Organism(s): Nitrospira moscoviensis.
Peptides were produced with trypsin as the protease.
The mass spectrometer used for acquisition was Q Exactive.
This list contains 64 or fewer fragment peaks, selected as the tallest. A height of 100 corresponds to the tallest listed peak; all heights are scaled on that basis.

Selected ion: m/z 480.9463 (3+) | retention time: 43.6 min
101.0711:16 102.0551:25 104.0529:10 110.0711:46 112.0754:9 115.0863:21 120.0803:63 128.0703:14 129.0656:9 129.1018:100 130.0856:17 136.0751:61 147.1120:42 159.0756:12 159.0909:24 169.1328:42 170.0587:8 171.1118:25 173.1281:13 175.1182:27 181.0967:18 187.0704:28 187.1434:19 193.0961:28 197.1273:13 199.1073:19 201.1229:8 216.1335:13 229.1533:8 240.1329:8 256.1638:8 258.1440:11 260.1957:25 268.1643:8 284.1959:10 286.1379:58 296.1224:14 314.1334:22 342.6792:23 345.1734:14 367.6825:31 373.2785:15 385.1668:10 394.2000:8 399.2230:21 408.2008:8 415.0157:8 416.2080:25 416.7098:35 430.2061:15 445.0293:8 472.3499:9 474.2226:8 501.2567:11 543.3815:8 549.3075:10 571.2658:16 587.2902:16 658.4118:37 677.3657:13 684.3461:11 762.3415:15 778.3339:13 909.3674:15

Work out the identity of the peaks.
- y1 +K, 147.1120
- y2 +I, 260.1957
- y3 +L, 373.2785
- y3²⁺, 187.1434
- y4 +V, 472.3499
- y5 +A, 543.3815
- y6 +D, 658.4118
- b2 +LS, 201.1229
- b5 +KEE, 587.2902
- b6 +P, 684.3461
- b6²⁺, 342.6792
- y1-H2O, 129.1018
- y1-NH3, 130.0856
- a2, 173.1281
- imm. E, 102.0551

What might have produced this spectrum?
LSKEEPVDAVLIK
Assignment confidence: confident, 99%